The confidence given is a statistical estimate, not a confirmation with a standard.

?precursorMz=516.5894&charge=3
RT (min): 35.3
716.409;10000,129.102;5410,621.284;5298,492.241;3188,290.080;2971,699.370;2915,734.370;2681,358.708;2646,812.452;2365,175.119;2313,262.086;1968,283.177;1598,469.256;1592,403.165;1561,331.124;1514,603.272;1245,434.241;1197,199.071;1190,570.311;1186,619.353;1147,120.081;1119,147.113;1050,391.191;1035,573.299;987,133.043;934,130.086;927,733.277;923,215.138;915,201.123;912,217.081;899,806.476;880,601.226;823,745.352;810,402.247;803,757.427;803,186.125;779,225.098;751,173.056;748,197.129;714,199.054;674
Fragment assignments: y1 = 147.11 | y3 = 434.24 | y5 = 619.35 | y6 = 716.41 | y6 2+ = 358.71 | y10 2+ = 573.30 | b2 = 290.08 | b3 = 403.17 | b6 = 733.28 | y1-H2O = 129.10 | y1-NH3 = 130.09 | b5-H2O = 601.23 | a1 = 133.04 | a2 = 262.09 | int(GK) = 186.13 | int(VP) = 197.13 | int(SE-H2O) = 199.07 | int(IS) = 201.12 | int(SE) = 217.08 | int(PGK) = 283.18 | int(SEN) = 331.12 | int(PGKW) = 469.26
Proposed sequence: C(cam)EISENVPGKWTK
Est. probability: 99%
Molecular formula: C67H106N18O22S
Monoisotopic mass: 1546.7450 Da
Mass error: +0.9 ppm
Explained intensity: 58%
Bond coverage: 7 of 12
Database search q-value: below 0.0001
Protein match: Myosin-binding protein C, slow-type (Mybpc1, A0A571BEN1)
Location: 441-453

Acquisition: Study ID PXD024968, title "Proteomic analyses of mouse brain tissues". Derived from Mus musculus. Enzymatic digestion was performed using trypsin. Tandem mass spectra were obtained on Q Exactive HF by means of HCD fragmentation.